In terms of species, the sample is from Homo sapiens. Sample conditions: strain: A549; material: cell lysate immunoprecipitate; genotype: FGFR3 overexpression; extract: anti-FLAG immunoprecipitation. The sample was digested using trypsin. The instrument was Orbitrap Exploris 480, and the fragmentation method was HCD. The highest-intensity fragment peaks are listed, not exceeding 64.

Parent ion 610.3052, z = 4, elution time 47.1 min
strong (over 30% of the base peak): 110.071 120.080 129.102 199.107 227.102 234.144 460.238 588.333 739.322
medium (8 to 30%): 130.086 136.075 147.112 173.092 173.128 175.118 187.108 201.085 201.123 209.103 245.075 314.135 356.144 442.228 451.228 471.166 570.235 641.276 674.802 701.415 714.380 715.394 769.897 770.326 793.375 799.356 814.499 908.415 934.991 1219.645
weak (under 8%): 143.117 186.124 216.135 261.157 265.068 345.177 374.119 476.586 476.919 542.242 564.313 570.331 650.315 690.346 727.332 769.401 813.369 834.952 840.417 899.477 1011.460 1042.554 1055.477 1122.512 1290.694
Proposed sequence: PEEDVAEIQHAEEFLIKPESK (confident, 99%)
Modified residues: none | Theoretical neutral mass: 2437.2013 Da | Precursor error: -3.9 ppm | Explained intensity: 81% | Bond coverage: 17 of 20 | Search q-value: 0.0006 | Protein: H/ACA ribonucleoprotein complex subunit DKC1 (DKC1, O60832) | Taxon: Homo sapiens | Order taken from the database: P1-E2, I8-Q9, P18-E19
Matched peaks:
147.11  y1
234.14  y2
460.24  y4
588.33  y5
701.42  y6
814.50  y7
1219.65  y10
1290.69  y11
714.38  y12++
476.59  y12+++
834.95  y14++
899.48  y15++
934.99  y16++
227.10  b2
356.14  b3
471.17  b4
570.24  b5
641.28  b6
770.33  b7
1011.46  b9
674.80  b12++
739.32  b13++
129.10  y1-H2O
130.09  y1-NH3
216.14  y2-H2O
345.18  y3-H2O
173.09  y3-H2O++
442.23  y4-H2O
769.40  y13-H2O++
769.90  y13-NH3++
199.11  a2
542.24  a5
201.09  int(AE)
209.10  int(HA)
245.08  int(ED)
261.16  int(FL)
314.14  int(PES)
374.12  int(EED)
110.07  imm(H)
120.08  imm(F)
476.92  y12+++ M+1